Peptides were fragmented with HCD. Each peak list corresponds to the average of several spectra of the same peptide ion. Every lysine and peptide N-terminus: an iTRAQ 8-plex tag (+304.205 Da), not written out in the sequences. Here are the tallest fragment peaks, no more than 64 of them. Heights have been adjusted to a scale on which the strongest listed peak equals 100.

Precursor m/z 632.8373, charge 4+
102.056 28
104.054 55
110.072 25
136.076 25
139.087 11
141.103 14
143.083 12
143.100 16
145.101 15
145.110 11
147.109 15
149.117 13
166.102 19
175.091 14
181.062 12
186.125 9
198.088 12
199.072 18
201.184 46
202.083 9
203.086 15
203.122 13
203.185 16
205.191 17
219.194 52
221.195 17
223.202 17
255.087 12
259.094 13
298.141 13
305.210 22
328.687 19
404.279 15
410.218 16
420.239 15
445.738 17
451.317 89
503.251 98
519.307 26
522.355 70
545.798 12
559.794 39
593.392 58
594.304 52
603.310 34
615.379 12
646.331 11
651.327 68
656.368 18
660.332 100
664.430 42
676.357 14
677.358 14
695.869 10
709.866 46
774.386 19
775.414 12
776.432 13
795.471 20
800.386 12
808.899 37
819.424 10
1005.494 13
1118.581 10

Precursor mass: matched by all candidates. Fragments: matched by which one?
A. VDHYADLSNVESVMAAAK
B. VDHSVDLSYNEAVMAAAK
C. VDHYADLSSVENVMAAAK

The peptide is VDHYADLSNVESVMAAAK (A).

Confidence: 99%
Fragment annotation:
m/z 451.317: y1
m/z 522.355: y2
m/z 593.392: y3
m/z 664.430: y4
m/z 795.471: y5
m/z 404.279: b1
m/z 519.307: b2
m/z 656.368: b3
m/z 328.687: b3++
m/z 819.424: b4
m/z 410.218: b4++
m/z 445.738: b5++
m/z 1005.494: b6
m/z 503.251: b6++
m/z 1118.581: b7
m/z 559.794: b7++
m/z 603.310: b8++
m/z 660.332: b9++
m/z 709.866: b10++
m/z 774.386: b11++
m/z 594.304: b8-H2O++
m/z 651.327: b9-H2O++
m/z 808.899: b12-H2O++
m/z 143.083: internal AA
m/z 175.091: internal MA-CO
m/z 202.083: internal SN
m/z 203.086: internal MA
m/z 102.056: Imm-E
m/z 104.054: Imm-M
m/z 110.072: Imm-H
m/z 136.076: Imm-Y
m/z 305.210: whole tag